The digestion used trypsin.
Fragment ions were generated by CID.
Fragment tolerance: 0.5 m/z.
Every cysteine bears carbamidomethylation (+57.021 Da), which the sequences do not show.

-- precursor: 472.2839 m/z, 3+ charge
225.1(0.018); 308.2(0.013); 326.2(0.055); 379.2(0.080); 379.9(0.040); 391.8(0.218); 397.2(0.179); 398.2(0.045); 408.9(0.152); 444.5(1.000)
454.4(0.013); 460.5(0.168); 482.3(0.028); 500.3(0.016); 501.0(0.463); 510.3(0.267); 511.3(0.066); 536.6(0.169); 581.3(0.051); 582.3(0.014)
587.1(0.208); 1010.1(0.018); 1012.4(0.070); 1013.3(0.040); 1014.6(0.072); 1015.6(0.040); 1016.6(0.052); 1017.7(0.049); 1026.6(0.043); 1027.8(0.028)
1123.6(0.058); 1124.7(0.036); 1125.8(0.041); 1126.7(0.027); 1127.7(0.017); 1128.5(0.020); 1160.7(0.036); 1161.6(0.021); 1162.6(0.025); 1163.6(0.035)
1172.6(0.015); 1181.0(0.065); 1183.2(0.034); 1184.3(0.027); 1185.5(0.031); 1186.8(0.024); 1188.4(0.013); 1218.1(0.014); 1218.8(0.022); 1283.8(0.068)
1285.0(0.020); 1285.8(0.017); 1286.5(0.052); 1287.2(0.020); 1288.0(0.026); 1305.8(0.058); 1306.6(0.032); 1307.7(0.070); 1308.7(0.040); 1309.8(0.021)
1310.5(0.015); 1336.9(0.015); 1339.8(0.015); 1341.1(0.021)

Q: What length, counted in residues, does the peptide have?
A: Length: 13 residues.

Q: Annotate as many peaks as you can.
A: 326.2 = b3-18, 391.8 = y11^3, 397.2 = b4-18, 398.2 = b4-18 isotope, 408.9 = y7^2, 444.5 = y8^2, 501.0 = y9^2, 510.3 = b5-18, 511.3 = b5-18 isotope, 536.6 = y10^2, 581.3 = b6-18, 582.3 = b6-18 isotope, 587.1 = y11^2, 1172.6 = y11

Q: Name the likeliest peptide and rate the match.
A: EITALAPSTMK[Label:13C(6)]IK[Label:13C(6)]
Est. probability: 99%

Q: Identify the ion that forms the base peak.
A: m/z 444.5 is identified as y8^2, representing the last 8 residues (APSTMKIK), charge 2+.

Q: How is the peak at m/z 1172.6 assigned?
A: The ion y11 accounts for m/z 1172.6: the last 11 residues (TALAPSTMKIK), charge 1+.